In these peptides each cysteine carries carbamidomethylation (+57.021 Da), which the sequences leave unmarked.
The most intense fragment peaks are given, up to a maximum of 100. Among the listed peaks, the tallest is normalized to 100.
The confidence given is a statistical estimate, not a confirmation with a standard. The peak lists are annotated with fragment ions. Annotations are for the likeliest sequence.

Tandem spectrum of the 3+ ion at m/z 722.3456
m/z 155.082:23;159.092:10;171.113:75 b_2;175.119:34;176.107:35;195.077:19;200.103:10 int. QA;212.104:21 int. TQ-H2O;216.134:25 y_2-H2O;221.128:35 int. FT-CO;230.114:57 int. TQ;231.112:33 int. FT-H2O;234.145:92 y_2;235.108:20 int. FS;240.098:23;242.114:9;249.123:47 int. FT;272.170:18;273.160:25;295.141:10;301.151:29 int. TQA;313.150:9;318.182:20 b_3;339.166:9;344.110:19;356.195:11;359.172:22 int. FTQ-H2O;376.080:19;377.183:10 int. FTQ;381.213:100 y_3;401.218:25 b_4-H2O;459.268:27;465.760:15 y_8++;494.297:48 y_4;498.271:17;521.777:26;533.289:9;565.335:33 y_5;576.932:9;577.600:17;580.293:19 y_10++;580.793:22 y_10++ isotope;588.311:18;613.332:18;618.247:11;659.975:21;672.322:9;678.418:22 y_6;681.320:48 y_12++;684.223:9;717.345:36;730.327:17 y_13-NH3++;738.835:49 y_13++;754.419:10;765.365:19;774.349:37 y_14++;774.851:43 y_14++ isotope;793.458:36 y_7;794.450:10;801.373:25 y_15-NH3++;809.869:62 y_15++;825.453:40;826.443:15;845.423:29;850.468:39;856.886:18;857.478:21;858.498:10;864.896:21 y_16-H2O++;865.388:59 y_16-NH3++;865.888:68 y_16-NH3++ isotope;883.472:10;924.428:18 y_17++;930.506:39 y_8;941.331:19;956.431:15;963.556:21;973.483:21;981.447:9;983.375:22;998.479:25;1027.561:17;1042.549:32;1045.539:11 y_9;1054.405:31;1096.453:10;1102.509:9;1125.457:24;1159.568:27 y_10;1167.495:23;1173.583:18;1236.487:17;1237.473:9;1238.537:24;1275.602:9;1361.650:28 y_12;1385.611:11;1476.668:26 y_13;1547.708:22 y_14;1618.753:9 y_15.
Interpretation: AVFTQAADSDNDHDLALFSK - 99%
Elemental formula: C94H141N25O34 | Precursor mass error: +3.6 ppm | Explained intensity: 57% | Observed mass: 2164.015 Da | Order not shown by the fragments: A1-V2, T4-Q5, S9-D10, S19-K20

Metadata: Proteolytic enzyme: trypsin. Spectra from Q Exactive HF, fragmentation method HCD.